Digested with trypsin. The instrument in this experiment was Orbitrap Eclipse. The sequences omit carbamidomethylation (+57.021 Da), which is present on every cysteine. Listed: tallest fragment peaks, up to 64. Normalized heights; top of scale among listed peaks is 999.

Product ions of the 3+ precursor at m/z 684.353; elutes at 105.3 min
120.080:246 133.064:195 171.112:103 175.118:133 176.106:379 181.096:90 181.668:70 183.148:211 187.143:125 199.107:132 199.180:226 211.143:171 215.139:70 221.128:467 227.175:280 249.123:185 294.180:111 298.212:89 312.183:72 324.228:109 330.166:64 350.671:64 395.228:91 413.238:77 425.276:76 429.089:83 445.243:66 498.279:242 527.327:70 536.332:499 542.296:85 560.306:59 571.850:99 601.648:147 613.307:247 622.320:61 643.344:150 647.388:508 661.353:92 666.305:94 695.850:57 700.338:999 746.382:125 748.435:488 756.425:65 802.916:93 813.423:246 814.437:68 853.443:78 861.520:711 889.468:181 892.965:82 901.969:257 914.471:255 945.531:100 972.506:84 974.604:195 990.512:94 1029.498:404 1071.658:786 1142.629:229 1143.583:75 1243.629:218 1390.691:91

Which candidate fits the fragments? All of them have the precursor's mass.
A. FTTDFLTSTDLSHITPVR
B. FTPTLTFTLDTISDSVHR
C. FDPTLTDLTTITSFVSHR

B: FTPTLTFTLDTISDSVHR.

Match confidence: 99%
Peak assignments:
120.080  immonium F
171.112  int TP-CO
175.118  y1+
181.096  int TP-H2O
187.143  int TL-CO
199.107  int TP
215.139  int TL
221.128  a2+
249.123  b2+
312.183  y2+
330.166  int TLD
350.671  y6++
413.238  int TPTL
498.279  y4+
542.296  b5-H2O+
560.306  b5+
601.648  y16+++
613.307  y5+
622.320  y11++
643.344  b6-H2O+
661.353  b6+
695.850  y12++
700.338  y6+
746.382  y13++
802.916  y14++
813.423  y7+
853.443  y15++
892.965  y16-H2O++
901.969  y16++
914.471  y8+
1029.498  y9+
1243.629  y11+
1390.691  y12+
Further peaks fit a co-eluting peptide: LLAPILTPVIYR (2+), giving b2+ 227.175, b3+ 298.212, y5+ 647.388, y6+ 748.435, y7+ 861.520, y8+ 974.604, y9+ 1071.658